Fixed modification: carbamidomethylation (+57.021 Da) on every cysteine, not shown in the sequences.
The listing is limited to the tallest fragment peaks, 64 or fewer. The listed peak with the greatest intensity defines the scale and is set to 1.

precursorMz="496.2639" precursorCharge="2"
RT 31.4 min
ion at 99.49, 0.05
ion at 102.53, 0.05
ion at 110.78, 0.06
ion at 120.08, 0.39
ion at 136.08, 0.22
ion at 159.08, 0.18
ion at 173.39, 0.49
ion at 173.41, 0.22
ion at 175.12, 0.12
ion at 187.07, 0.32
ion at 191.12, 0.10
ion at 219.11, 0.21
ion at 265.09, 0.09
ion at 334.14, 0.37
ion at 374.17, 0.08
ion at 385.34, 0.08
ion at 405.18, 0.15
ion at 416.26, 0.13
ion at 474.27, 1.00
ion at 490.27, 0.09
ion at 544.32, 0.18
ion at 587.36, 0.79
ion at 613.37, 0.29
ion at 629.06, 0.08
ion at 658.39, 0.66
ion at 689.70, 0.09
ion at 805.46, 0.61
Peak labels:
- Imm-F, 120.08
- a(2), 159.08
- y(1), 175.12
- b(2), 187.07
- int(FA-CO), 191.12
- int(FA), 219.11
- b(3), 334.14
- b(4), 405.18
- y(4), 474.27
- y(5), 587.36
- y(6), 658.39
- y(7), 805.46
Best candidate: GEFALGLER
Conf.: 99%
Other candidates: -
Molecular formula: C44H70N12O14; Precursor mass error: -0.2 ppm; Share of listed intensity explained: 69%; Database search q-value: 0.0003; Protein match: NADH-quinone oxidoreductase subunit 1 (nqo1, A0A0D8FWY3); Order not shown by the fragments: G1-E2, G6-E8

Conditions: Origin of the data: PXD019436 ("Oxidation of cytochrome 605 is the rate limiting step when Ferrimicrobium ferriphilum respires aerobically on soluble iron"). organism=Ferrimicrobium acidiphilum DSM 19497. Sample conditions: run type: fraction series; strain: DSM 19497; material: cells; fraction: basic reverse phase fraction 07. Enzyme used for proteolysis: trypsin. Peptides were fragmented with HCD and the spectra were recorded on Orbitrap Fusion.